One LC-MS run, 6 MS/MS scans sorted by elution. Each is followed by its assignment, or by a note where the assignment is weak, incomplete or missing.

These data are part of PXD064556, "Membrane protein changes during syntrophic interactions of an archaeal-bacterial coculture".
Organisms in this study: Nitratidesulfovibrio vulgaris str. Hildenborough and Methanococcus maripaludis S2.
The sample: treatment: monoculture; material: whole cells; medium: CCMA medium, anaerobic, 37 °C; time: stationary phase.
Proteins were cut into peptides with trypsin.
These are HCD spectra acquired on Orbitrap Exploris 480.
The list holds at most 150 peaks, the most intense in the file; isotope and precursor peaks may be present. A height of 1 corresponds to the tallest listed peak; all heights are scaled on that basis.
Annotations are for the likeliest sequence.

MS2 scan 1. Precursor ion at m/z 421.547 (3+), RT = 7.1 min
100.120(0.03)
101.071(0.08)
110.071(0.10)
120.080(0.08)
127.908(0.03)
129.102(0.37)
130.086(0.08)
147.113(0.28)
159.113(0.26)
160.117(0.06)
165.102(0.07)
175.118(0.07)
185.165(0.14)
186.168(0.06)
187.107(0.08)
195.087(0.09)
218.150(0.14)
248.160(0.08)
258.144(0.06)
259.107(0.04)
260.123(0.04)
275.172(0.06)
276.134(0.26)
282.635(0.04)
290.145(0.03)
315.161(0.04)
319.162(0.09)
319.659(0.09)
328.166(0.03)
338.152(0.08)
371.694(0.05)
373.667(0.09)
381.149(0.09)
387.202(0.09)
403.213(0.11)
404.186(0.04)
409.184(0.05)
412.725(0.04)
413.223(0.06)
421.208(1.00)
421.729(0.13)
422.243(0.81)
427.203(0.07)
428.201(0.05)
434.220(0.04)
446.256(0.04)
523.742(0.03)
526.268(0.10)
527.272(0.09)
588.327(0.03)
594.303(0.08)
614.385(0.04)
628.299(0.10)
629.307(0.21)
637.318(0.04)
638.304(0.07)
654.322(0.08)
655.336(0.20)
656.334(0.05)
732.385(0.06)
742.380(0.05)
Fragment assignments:
147.113  y1 +K
218.150  y2 +A
446.256  y4 +ID
588.327  y6 +AA
195.087  b2 +GH
338.152  b6^2
373.667  b7^2 +A
409.184  b8^2 +A
129.102  y1-H2O
130.086  y1-NH3
315.161  y3-H2O
526.268  y10-NH3^2
594.303  y11-H2O^2
101.071  Imm-Q
110.071  Imm-H
Proposed peptide: GHNTHQAAIDAK
Estimated probability: 85%
Taxon: Methanococcus maripaludis
Order taken from the database: G1-H2, N3-Q6, I9-D10

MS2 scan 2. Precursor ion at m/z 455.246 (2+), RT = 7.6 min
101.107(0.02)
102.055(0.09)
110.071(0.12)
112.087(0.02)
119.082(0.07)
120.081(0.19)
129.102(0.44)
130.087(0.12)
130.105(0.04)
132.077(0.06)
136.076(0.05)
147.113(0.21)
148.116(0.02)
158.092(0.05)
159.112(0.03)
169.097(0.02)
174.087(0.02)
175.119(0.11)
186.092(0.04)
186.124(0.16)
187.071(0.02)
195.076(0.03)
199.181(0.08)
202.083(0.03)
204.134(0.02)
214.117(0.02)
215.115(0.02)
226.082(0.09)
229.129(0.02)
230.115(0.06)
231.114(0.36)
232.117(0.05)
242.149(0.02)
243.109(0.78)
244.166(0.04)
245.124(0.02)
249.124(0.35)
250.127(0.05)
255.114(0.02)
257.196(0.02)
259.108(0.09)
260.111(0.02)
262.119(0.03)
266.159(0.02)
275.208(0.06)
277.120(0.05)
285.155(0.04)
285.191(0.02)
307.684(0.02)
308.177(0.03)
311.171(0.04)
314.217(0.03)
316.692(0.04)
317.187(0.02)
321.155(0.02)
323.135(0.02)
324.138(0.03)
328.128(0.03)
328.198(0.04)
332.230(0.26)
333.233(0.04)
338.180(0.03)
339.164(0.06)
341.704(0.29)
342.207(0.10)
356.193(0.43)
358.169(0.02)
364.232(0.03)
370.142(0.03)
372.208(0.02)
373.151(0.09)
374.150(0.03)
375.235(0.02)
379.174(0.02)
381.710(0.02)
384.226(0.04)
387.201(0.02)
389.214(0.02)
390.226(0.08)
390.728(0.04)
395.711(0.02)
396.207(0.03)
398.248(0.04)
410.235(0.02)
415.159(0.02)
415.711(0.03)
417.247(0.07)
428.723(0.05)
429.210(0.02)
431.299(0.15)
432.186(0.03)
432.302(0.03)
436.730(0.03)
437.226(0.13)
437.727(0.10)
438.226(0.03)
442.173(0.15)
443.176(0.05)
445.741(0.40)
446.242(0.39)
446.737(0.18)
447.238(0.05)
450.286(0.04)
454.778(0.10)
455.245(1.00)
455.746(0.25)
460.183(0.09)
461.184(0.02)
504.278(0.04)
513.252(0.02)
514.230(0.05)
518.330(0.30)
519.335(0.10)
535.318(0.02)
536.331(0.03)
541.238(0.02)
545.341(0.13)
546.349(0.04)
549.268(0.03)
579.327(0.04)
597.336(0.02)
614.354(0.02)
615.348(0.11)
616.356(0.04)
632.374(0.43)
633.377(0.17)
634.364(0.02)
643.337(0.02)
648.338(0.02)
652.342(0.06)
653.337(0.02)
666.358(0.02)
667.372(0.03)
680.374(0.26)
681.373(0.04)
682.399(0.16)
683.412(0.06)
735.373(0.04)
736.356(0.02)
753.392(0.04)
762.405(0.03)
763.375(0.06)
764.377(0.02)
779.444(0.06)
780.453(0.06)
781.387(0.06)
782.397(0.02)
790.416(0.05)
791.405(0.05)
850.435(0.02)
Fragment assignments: none made
Proposed peptide: no peptide assigned

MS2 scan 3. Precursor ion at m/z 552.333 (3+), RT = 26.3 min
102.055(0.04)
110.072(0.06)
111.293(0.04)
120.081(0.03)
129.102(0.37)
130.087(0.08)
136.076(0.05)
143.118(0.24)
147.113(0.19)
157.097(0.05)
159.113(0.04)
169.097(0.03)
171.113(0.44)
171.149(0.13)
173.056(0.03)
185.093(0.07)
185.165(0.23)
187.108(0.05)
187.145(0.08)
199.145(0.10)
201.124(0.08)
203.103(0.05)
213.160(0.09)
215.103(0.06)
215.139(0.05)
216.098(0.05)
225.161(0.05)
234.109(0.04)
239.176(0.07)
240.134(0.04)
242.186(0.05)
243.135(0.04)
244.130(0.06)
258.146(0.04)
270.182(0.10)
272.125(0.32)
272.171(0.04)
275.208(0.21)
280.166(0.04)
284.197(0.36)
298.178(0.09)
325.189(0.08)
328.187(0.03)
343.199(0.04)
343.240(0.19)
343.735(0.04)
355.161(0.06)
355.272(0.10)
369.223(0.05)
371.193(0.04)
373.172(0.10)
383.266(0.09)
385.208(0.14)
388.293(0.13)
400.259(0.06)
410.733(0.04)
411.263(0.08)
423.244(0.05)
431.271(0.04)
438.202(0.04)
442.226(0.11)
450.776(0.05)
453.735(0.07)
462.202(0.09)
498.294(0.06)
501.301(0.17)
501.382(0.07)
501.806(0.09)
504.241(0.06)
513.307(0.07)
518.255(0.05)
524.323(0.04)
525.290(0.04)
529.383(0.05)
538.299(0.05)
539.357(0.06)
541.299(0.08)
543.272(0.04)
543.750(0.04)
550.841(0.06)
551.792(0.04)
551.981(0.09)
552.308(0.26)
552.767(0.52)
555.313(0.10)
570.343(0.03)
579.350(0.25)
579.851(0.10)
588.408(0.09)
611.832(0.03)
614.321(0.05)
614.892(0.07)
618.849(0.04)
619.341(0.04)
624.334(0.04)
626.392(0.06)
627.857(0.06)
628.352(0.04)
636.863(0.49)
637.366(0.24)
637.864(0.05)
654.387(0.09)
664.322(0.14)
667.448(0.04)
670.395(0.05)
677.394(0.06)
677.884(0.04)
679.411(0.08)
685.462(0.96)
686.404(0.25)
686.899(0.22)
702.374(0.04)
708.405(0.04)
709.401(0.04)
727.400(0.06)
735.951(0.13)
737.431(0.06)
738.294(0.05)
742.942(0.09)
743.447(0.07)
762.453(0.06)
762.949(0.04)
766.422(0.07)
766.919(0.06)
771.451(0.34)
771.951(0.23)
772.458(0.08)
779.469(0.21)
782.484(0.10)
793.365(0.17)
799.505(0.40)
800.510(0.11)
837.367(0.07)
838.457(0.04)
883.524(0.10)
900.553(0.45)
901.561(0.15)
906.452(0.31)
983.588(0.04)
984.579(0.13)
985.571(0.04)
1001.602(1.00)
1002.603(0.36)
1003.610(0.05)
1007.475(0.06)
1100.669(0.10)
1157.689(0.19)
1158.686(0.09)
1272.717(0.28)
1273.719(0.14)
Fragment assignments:
147.113  y1 +K
187.145  y3^2 +IL
501.382  y4 +K
1001.602  y9
501.301  y9^2
686.404  y12^2 +QEL
742.942  y13^2 +I
284.197  b2 +K[Acetyl]I
541.299  b4 +QE
654.387  b5 +L
129.102  y1-H2O
130.087  y1-NH3
242.186  y2-H2O
355.272  y3-H2O
983.588  y9-H2O
984.579  y9-NH3
677.394  y12-H2O^2
677.884  y12-NH3^2
143.118  a1
513.307  a4
626.392  a5
371.193  int IQE
102.055  Imm-E
501.806  y9^2 13C
743.447  y13^2 13C
1002.603  y9 13C
1003.610  y9 13C2
Proposed peptide: K[Acetyl]IQELGNTLDKILK
Estimated probability: 80%

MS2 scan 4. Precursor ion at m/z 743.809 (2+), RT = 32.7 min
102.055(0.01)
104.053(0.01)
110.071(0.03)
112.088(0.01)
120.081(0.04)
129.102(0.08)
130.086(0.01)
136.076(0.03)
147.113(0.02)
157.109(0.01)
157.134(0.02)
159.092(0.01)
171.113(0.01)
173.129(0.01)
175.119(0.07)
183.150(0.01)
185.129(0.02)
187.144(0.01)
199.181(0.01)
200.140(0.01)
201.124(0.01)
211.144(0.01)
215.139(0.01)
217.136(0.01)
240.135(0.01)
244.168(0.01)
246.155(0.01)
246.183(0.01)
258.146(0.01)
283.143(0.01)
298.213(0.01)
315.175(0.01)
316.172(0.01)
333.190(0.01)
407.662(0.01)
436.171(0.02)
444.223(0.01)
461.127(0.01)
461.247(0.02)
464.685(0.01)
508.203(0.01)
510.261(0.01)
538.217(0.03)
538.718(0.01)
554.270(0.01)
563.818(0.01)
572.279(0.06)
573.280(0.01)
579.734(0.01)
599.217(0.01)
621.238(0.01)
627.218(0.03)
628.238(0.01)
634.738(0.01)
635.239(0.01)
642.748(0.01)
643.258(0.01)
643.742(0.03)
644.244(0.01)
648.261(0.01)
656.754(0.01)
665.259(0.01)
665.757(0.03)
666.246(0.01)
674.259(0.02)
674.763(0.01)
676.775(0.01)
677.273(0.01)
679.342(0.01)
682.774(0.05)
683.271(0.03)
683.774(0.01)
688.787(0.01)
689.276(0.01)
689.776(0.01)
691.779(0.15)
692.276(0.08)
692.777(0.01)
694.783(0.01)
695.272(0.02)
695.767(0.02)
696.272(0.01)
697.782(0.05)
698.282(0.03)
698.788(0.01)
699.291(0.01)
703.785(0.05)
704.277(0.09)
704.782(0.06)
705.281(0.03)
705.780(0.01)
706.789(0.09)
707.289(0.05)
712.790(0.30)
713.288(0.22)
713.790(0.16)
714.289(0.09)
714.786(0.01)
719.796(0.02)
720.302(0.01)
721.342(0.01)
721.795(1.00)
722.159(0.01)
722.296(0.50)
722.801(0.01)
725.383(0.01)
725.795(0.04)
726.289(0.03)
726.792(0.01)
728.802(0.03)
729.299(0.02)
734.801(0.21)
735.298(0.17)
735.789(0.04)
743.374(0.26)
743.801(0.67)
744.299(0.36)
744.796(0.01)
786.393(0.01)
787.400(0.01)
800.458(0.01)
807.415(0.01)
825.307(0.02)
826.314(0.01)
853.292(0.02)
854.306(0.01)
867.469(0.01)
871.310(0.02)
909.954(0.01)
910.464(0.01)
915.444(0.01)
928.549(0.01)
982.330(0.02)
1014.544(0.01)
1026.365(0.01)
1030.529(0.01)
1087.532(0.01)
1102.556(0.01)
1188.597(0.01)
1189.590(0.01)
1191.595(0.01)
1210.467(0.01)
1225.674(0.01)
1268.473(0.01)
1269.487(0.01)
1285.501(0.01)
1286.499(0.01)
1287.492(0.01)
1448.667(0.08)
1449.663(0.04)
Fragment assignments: none made
Proposed peptide: no peptide assigned

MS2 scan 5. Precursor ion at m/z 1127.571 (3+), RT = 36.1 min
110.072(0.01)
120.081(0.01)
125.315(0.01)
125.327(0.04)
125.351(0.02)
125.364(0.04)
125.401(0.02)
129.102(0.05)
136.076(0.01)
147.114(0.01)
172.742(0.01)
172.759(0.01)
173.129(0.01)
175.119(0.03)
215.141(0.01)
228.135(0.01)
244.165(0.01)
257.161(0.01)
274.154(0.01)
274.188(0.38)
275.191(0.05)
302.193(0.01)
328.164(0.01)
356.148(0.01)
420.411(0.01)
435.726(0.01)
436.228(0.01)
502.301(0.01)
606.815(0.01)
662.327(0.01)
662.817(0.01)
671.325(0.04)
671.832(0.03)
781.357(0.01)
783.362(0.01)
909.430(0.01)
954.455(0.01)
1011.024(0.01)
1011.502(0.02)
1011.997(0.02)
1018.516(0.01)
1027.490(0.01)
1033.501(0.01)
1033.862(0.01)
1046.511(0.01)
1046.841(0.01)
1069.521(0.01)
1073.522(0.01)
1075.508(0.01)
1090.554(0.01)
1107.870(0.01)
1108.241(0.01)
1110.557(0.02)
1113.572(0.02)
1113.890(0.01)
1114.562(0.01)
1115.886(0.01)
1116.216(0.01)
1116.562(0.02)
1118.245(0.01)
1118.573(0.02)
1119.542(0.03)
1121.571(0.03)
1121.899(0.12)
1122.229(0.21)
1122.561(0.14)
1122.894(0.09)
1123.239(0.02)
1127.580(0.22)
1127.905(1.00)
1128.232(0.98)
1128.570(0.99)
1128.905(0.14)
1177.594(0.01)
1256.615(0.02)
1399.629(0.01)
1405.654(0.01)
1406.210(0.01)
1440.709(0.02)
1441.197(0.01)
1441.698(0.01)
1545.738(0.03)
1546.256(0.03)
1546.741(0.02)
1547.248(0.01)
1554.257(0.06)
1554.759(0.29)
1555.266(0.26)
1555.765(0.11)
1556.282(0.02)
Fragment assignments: none made
Proposed peptide: none found

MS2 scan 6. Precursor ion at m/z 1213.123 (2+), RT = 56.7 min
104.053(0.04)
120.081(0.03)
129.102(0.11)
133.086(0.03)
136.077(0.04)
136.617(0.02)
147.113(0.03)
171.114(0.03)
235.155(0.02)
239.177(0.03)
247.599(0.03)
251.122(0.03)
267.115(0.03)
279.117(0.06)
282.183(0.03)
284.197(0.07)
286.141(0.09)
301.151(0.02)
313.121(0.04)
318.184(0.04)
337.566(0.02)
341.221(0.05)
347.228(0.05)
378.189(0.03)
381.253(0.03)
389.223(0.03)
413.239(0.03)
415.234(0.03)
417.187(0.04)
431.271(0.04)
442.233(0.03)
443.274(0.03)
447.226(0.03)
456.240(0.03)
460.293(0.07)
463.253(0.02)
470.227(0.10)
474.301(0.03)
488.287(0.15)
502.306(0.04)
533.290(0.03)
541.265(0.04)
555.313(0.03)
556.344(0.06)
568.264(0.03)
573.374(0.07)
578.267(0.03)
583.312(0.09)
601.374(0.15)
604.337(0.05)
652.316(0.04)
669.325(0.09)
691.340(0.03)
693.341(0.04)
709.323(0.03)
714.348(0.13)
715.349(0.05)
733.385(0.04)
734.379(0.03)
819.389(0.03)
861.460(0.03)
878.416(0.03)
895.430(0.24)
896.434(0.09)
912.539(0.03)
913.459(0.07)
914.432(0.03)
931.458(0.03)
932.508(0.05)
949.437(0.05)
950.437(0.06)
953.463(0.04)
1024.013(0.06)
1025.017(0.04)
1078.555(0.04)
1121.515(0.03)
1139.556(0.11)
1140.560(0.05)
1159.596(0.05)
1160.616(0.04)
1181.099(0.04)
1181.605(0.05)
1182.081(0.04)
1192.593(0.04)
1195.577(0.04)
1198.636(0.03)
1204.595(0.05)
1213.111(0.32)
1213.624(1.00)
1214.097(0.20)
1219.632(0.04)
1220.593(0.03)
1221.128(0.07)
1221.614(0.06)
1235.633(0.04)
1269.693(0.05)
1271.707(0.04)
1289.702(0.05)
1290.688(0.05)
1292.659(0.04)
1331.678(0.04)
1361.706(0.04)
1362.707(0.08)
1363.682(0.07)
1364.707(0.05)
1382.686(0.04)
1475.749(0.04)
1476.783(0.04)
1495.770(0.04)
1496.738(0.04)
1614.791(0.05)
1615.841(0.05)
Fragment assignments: none made
Proposed peptide: unknown
Several fragments fit a peptide of similar m/z: MFVEALEEIAMDIAKEAADLSK (2+, m/z 1212.61): y1 147.113, b2 279.117, y3 347.228, y5 533.290, b5 578.267, y9 932.508, b8 949.437, y11 1160.616